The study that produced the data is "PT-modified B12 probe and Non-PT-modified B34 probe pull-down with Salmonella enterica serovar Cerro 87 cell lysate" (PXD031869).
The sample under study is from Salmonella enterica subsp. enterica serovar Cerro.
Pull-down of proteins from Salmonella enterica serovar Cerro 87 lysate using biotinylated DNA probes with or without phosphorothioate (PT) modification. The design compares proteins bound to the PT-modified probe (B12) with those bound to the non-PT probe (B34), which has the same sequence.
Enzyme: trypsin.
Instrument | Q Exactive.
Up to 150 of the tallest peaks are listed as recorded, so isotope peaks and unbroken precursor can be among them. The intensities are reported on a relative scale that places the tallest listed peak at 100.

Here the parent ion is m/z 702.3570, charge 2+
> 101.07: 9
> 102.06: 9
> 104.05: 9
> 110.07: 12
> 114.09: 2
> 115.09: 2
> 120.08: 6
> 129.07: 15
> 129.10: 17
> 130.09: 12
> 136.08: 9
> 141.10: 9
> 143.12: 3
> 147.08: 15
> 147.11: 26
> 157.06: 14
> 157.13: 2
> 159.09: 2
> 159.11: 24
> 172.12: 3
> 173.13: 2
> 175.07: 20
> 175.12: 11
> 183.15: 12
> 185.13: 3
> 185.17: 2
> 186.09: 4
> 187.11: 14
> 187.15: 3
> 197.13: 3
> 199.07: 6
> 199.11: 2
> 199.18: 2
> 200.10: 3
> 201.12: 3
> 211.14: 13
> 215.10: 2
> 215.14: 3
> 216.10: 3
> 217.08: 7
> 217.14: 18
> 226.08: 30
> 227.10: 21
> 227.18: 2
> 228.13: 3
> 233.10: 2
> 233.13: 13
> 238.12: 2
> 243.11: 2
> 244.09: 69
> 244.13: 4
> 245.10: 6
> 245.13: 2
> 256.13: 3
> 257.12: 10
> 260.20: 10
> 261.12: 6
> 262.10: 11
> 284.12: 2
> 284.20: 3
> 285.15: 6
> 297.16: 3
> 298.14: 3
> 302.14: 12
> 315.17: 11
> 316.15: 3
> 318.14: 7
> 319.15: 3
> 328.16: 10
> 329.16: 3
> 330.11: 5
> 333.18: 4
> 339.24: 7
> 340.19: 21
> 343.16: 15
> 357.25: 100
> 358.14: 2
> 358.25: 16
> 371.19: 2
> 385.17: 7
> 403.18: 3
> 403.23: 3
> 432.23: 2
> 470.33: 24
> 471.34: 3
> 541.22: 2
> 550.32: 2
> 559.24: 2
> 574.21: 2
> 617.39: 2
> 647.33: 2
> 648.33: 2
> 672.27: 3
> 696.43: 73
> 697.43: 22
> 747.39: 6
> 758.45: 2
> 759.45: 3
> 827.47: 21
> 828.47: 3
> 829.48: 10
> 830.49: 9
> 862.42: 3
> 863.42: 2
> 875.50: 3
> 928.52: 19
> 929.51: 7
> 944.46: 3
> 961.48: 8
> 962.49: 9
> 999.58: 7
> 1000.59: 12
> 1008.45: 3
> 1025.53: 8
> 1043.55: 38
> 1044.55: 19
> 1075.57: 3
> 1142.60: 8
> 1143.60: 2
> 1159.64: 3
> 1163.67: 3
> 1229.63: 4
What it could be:
* SSSVDTMPELPLK [99%]
PTMs: none
Monoisotopic mass: 1402.7014 Da
Error: -1.4 ppm
Intensity explained: 65%
Bonds covered: 10 of 12
Neutral mass: 1402.699 Da
Residues whose order the peaks leave open: P8-E9
Explained peaks:
m/z 102.06: Imm-E
m/z 104.05: Imm-M
m/z 129.10: y1-18
m/z 130.09: y1-17
m/z 147.08: a2
m/z 147.11: y1
m/z 157.06: b2-18
m/z 159.11: internal SV-28
m/z 175.07: b2
m/z 183.15: internal LP-28
m/z 187.11: internal SV
m/z 199.07: internal DT-18
m/z 199.11: internal PE-28
m/z 211.14: internal LP
m/z 215.10: internal VD
m/z 217.08: internal DT
m/z 227.10: internal PE
m/z 233.10: internal TM
m/z 244.09: b3-18
m/z 245.10: b3-18+i
m/z 260.20: y2
m/z 262.10: b3
m/z 284.12: internal SVD-18
m/z 302.14: internal SVD
m/z 339.24: y3-18
m/z 340.19: internal PEL
m/z 343.16: b4-18
m/z 357.25: y3
m/z 358.14: internal MPE
m/z 358.25: y3+i
m/z 403.18: internal SVDT
m/z 470.33: y4
m/z 471.34: y4+i
m/z 550.32: internal PELPL
m/z 559.24: b6-18
m/z 696.43: y6
m/z 697.43: y6+i
m/z 827.47: y7
m/z 828.47: y7+i
m/z 928.52: y8
m/z 1025.53: y9-18
m/z 1043.55: y9
m/z 1044.55: y9+i
m/z 1142.60: y10
m/z 1143.60: y10+i